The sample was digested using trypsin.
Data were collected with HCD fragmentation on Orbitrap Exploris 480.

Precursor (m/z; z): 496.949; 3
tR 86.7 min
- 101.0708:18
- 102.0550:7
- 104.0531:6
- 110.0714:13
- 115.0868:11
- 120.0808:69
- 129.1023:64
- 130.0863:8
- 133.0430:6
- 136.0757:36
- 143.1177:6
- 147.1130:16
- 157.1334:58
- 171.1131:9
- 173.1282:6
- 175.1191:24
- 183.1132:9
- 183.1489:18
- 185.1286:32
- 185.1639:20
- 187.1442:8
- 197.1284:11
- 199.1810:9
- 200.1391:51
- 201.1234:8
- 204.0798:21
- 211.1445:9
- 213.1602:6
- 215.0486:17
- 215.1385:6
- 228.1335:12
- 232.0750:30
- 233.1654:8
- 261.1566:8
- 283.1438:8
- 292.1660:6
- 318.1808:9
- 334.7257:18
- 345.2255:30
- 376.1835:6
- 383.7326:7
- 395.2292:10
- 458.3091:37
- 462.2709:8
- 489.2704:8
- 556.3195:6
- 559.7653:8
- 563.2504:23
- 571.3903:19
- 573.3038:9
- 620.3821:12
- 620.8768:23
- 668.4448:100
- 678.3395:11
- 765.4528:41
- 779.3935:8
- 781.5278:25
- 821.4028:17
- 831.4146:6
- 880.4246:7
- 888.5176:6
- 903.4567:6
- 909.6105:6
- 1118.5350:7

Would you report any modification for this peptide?
Affirmative: carbamidomethylation on C2.

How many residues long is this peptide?
13 residues in total.

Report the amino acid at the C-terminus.
Arginine, written R.

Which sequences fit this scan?
AC(cam)QGYKLPLIGLR
Probability: 99%

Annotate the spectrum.
175.1191 (y1) | 345.2255 (y3) | 458.3091 (y4) | 571.3903 (y5) | 668.4448 (y6) | 334.7257 (y6(2+)) | 781.5278 (y7) | 232.0750 (b2) | 821.4028 (b7) | 620.8768 (y11-17(2+)) | 204.0798 (a2) | 462.2709 (GYKL internal) | 101.0708 (Imm-Q) | 133.0430 (Imm-C(cam)) | 136.0757 (Imm-Y)

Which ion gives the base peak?
What appears at m/z 668.4448 is y6, namely the last 6 residues (PLIGLR), charge 1+.